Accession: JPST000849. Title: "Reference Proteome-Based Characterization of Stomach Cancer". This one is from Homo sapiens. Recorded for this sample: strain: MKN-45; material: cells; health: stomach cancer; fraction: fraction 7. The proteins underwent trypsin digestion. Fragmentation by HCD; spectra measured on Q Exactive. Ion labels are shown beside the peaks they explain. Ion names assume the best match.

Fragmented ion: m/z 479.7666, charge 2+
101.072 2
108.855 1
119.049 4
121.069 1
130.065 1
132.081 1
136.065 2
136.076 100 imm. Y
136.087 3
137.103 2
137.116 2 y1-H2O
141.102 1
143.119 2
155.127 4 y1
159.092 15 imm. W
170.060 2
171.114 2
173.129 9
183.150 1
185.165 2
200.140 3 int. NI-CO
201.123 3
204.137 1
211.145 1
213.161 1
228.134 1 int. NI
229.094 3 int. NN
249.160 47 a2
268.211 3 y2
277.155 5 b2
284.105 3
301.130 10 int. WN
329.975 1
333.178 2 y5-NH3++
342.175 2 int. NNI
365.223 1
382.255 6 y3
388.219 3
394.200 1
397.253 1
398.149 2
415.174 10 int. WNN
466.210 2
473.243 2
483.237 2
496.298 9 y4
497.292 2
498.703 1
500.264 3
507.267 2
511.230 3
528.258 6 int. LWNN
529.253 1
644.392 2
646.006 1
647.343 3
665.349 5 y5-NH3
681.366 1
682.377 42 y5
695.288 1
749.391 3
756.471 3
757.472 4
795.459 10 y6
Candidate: YLWNNIK(+8)
Conf.: secure, 99%
Not ruled out: n/a
Molecular formula: C40[13C]6H67N9[15N]2O11
Mass error: +2.4 ppm
Residues the ladder does not order: none